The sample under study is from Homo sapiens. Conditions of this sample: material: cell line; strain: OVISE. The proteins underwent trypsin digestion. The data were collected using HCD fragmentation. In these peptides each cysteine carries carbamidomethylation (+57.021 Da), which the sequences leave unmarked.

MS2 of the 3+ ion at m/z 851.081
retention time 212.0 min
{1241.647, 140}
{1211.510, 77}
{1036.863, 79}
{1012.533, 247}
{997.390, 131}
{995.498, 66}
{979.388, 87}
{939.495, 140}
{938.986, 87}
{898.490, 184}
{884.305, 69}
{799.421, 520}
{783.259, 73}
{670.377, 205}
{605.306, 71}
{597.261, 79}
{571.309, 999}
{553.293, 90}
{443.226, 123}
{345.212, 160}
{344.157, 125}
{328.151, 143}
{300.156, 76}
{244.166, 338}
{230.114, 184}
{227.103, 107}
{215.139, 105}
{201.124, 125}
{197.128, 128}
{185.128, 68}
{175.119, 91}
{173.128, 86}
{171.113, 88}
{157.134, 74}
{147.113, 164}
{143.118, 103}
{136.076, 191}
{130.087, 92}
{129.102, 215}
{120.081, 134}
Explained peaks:
y1	147.113
y2	244.166
y3	345.212
y5	571.309
y6	670.377
y7	799.421
y8	898.490
y9	1012.533
y11	1241.647
b7	783.259
b8	884.305
b9	997.390
y1-H2O	129.102
y1-NH3	130.087
y5-H2O	553.293
y9-NH3	995.498
b9-H2O	979.388
int. TV-CO	173.128
int. VP	197.128
int. TV	201.124
int. TL	215.139
int. PE	227.103
int. QT	230.114
int. PET	328.151
int. TQN	344.157
int. VTQN	443.226
ID: DSSSMM[Oxidation]QTLLTVTQNVEVPETPK
Reliability: toss-up
Alternatives: DSSSM[Oxidation]MQTLLTVTQNVEVPETPK - toss-up
The peaks do not settle the modification site.
Precursor neutral mass: 2550.221 Da